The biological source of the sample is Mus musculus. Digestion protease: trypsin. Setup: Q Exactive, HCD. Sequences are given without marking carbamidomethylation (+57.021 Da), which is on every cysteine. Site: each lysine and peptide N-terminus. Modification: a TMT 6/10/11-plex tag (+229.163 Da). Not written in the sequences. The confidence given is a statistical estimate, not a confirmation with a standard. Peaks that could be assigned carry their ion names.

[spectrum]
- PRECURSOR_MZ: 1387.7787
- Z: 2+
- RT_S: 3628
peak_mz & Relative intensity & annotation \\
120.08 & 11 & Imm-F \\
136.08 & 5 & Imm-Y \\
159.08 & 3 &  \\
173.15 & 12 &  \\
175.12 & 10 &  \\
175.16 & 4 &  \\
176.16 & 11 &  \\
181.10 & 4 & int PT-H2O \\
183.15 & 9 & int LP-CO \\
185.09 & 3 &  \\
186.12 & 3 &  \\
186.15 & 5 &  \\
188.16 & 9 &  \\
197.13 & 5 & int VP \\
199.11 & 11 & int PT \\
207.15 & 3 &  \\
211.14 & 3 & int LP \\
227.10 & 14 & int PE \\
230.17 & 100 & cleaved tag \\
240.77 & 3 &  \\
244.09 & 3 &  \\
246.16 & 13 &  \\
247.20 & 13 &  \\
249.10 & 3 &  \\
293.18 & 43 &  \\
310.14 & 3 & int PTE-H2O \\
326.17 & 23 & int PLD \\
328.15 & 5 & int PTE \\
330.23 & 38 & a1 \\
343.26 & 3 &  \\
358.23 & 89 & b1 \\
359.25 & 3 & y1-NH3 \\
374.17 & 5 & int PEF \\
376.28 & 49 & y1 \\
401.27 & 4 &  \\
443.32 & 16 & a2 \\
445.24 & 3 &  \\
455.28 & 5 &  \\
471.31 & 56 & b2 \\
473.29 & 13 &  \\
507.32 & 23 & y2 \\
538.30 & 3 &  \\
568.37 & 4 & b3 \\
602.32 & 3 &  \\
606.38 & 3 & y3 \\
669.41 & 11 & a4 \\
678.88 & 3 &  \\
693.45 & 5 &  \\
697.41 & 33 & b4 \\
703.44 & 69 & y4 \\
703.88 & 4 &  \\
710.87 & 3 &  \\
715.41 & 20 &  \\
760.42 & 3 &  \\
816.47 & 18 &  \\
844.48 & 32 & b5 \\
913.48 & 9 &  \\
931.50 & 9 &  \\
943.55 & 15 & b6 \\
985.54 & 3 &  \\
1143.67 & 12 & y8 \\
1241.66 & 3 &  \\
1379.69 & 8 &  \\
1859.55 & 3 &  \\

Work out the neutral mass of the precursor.
Neutral mass: 2773.543 Da; formula: (m/z − 1.00728) × 2.

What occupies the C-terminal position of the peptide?
Lysine, symbol K.

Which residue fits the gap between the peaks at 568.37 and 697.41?
The two peaks differ by 129.04; this matches glutamate (E), residue mass 129.04.

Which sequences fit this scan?
* QLPEFVPLDYSIPTEIPVMK (firm, 99%)

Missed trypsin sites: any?
Missed sites: 0.